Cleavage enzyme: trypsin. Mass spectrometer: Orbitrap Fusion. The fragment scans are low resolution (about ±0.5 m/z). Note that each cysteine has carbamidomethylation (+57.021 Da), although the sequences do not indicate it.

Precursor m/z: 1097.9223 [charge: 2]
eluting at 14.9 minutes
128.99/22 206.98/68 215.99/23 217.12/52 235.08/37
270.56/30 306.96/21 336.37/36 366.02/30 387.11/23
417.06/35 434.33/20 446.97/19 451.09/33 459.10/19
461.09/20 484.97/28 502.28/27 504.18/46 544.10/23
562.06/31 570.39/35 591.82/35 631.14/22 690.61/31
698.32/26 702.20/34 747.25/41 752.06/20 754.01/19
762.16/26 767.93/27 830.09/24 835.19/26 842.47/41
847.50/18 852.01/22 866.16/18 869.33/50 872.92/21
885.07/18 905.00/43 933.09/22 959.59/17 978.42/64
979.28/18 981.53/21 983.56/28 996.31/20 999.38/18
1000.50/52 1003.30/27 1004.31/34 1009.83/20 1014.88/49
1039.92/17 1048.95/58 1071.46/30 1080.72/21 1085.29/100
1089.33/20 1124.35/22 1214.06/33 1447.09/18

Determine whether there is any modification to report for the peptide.
No, none.

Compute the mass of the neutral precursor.
2193.830 Da, calculated as (m/z − 1.00728) × 2.

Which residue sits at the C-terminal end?
Lysine (K)

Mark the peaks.
  306.96 y2
  754.01 y6
  869.33 y7
  1085.29 y9
  1214.06 y10
  872.92 y15 2+
  235.08 b2
  451.09 b4
  752.06 b7
  128.99 y1-H2O
  217.12 b2-H2O
  504.18 b5-H2O
  206.98 a2

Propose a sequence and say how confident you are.
SFTDAETQTESEDCEGTCK (confident)